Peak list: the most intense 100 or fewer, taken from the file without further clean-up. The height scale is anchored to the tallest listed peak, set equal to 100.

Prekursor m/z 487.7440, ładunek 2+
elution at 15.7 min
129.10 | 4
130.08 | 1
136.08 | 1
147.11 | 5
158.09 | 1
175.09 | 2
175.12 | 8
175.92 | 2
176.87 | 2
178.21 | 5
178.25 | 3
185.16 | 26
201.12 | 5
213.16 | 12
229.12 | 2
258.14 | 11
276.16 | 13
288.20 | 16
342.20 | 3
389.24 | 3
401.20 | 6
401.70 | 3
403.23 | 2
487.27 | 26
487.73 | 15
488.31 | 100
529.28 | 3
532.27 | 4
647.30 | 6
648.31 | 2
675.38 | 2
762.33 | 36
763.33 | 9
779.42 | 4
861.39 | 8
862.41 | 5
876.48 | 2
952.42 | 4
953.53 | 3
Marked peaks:
mz,ion
175.12,y1
288.20,y2
403.23,y3
532.27,y4
647.30,y5
762.33,y6
861.39,y7
213.16,b2
158.09,y1-NH3
185.16,a2
648.31,y5 iso1
763.33,y6 iso1
Match: LVDDEDLR
Confidence: 0.99
Not ruled out: n/a
Molecular formula: C40H67N11O17
Calculated mass: 973.4716 Da
Intensity explained: 36%
Bonds covered: 7 of 7
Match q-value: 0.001
Precursor neutral mass: 973.473 Da

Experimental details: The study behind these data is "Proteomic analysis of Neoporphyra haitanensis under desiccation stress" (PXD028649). Sample from Pyropia haitanensis. Experimental condition: material: thalli; treatment: desiccation to 5% relative water content. The enzyme used for digestion was trypsin. Note that the data were acquired on Orbitrap Fusion Lumos with HCD fragmentation.